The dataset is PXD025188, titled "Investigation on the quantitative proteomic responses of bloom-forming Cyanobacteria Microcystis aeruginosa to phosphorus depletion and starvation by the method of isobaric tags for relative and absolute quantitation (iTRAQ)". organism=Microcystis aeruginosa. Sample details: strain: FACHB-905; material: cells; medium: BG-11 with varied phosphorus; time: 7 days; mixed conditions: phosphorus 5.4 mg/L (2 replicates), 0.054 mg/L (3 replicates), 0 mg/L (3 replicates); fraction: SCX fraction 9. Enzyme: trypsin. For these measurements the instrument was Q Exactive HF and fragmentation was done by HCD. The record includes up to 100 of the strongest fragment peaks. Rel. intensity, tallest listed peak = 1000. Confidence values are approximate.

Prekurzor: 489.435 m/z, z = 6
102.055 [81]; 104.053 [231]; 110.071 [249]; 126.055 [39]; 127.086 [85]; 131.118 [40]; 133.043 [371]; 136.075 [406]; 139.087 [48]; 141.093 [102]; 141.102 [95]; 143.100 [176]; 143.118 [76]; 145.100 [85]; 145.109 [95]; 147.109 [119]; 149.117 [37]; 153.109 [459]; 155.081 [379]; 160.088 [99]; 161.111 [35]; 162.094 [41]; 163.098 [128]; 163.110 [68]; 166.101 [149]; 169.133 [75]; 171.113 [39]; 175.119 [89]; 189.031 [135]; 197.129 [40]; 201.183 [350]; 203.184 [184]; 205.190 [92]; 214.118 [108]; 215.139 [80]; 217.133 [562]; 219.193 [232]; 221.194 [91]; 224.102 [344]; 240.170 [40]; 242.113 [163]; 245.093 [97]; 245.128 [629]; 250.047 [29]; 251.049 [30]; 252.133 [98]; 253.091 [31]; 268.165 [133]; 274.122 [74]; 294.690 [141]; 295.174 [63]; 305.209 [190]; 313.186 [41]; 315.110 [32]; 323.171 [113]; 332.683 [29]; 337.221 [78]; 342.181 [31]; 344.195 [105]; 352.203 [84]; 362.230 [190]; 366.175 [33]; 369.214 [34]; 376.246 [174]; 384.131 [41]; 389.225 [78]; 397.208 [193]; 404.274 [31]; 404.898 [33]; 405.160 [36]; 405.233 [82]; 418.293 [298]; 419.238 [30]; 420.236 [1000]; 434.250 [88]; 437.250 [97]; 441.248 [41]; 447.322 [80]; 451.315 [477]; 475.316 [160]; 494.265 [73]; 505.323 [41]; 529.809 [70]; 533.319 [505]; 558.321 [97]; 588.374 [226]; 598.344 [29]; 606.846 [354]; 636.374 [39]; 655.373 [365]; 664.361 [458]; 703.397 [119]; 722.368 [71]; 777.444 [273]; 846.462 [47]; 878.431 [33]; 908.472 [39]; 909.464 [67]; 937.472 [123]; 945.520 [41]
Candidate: [iTRAQ8plex]-DIMLC[Carbamidomethyl]PGSVPFVPPGIEIDHK[iTRAQ8plex] selected as M+2
Certainty: almost certain
Other possibilities: none found
Formula: C119[13C]14H213N31[15N]2O36S2 | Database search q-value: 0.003 | Species: Microcystis aeruginosa | Measured neutral mass: 2930.566 Da (M+2 peak) | Order not shown by the fragments: P6-V12, E17-I18
Peaks accounted for:
451.315,y1
588.374,y2
294.690,y2++
703.397,y3
352.203,y3++
945.520,y5
529.809,y6++
558.321,y7++
606.846,y8++
404.898,y8+++
655.373,y9++
437.250,y9+++
420.236,b1
533.319,b2
664.361,b3
777.444,b4
937.472,b5
505.323,a2
224.102,internal-PGS-H2O
242.113,internal-PGS
252.133,internal-PPG
268.165,internal-PGI
315.110,internal-C[Carbamidomethyl]PG
344.195,internal-VPF
366.175,internal-IDH
397.208,internal-PGIE
405.160,internal-MLC[Carbamidomethyl]
441.248,internal-PFVP
102.055,imm. E
104.053,imm. M
110.071,imm. H
133.043,imm. C(cam)
305.209,whole tag
405.233,y8+++ iso1